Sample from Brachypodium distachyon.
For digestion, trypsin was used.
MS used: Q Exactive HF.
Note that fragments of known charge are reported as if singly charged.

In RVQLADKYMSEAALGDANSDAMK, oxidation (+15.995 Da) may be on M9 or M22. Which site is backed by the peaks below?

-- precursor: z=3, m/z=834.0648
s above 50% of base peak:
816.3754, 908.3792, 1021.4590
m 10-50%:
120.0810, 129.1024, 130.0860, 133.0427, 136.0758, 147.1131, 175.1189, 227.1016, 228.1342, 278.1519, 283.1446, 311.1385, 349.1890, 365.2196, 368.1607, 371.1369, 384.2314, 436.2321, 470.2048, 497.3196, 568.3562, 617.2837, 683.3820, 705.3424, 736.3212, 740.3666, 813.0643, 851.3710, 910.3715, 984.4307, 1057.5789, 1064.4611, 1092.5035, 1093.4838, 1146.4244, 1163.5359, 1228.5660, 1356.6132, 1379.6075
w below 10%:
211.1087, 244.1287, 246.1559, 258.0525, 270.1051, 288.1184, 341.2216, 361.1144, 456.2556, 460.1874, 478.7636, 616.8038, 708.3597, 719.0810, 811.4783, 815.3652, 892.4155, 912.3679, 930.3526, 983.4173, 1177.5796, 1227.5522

The evidence from y9 at 908.3792, y10 at 1021.4590 and y11 at 1092.5035 fits M9 and not M22. Result: site M9, RVQLADKYM(+15.99)SEAALGDANSDAMK.

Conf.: very strong, 99%
Annotation: 120.0810 is b2-NH3++, 129.1024 is y1-H2O, 130.0860 is y1-NH3, 136.0758 is imm(Y), 147.1131 is y1, 228.1342 is int(VQ), 244.1287 is int(DK), 278.1519 is y2, 288.1184 is int(SEA), 349.1890 is y3, 384.2314 is b3, 478.7636 is b8-H2O++, 497.3196 is b4, 568.3562 is b5, 683.3820 is b6, 736.3212 is y7, 740.3666 is b13++, 811.4783 is b7, 908.3792 is y9, 1021.4590 is y10, 1057.5789 is b9-CH4SO, 1092.5035 is y11, 1163.5359 is y12, 1379.6075 is y14